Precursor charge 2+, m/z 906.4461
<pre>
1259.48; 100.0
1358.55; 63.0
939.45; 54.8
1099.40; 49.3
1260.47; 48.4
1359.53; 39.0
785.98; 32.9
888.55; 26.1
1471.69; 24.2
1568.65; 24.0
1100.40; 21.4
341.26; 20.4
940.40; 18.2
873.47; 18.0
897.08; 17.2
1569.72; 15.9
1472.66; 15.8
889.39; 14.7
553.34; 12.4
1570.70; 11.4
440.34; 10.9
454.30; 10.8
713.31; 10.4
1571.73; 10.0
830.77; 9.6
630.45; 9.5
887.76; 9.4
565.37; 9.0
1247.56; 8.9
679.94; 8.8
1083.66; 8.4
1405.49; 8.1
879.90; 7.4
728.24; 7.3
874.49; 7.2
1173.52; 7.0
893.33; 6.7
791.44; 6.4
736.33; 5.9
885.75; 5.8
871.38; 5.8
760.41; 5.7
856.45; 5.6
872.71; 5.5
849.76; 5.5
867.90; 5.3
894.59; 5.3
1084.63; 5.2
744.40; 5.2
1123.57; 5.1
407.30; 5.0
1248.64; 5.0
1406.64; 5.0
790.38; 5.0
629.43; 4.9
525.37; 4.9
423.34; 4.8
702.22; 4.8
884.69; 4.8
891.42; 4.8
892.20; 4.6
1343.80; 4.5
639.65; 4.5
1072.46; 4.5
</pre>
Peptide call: LQVVVC(+71.04)C(+57.02)PNYSAYPK
Confidence: 75%
Neutral mass: 1810.878 Da
Matched peaks:
<pre>
1259.48; 100.0 <?>
1358.55; 63.0 <?>
939.45; 54.8 <y8>
1099.40; 49.3 <y9>
1260.47; 48.4 <?>
1359.53; 39.0 <?>
785.98; 32.9 <y13(2+)>
888.55; 26.1 <?>
1471.69; 24.2 <y12>
1568.65; 24.0 <b13>
1100.40; 21.4 <y9 isotope>
341.26; 20.4 <b3>
940.40; 18.2 <y8 isotope>
873.47; 18.0 <b7>
897.08; 17.2 <?>
1569.72; 15.9 <b13 isotope>
1472.66; 15.8 <y12 isotope>
889.39; 14.7 <?>
553.34; 12.4 <?>
1570.70; 11.4 <y13>
440.34; 10.9 <b4>
454.30; 10.8 <?>
713.31; 10.4 <b6>
1571.73; 10.0 <y13 isotope>
830.77; 9.6 <?>
630.45; 9.5 <?>
887.76; 9.4 <?>
565.37; 9.0 <y5>
1247.56; 8.9 <b10>
679.94; 8.8 <?>
1083.66; 8.4 <?>
1405.49; 8.1 <?>
879.90; 7.4 <?>
728.24; 7.3 <y6>
874.49; 7.2 <b7 isotope>
1173.52; 7.0 <?>
893.33; 6.7 <?>
791.44; 6.4 <?>
736.33; 5.9 <y12(2+)>
885.75; 5.8 <?>
871.38; 5.8 <?>
760.41; 5.7 <?>
856.45; 5.6 <b7-NH3>
872.71; 5.5 <?>
849.76; 5.5 <?>
867.90; 5.3 <?>
894.59; 5.3 <?>
1084.63; 5.2 <?>
744.40; 5.2 <?>
1123.57; 5.1 <?>
407.30; 5.0 <y3>
1248.64; 5.0 <b10 isotope>
1406.64; 5.0 <?>
790.38; 5.0 <?>
629.43; 4.9 <?>
525.37; 4.9 <?>
423.34; 4.8 <b4-NH3>
702.22; 4.8 <?>
884.69; 4.8 <?>
891.42; 4.8 <?>
892.20; 4.6 <?>
1343.80; 4.5 <?>
639.65; 4.5 <?>
1072.46; 4.5 <?>
</pre>

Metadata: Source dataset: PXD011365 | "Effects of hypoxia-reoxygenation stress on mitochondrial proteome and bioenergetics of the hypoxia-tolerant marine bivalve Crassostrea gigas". Derived from Magallana gigas. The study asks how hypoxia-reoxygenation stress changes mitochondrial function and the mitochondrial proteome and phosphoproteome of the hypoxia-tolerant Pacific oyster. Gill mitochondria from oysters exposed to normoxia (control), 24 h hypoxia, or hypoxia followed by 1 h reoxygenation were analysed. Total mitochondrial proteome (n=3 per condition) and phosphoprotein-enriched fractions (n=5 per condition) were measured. Experimental condition: material: gill mitochondria; extract: phosphoprotein-enriched mitochondrial proteins. Digestion enzyme: trypsin. The fragmentation method was CID. MS2 resolution: low (0.5 m/z tolerance).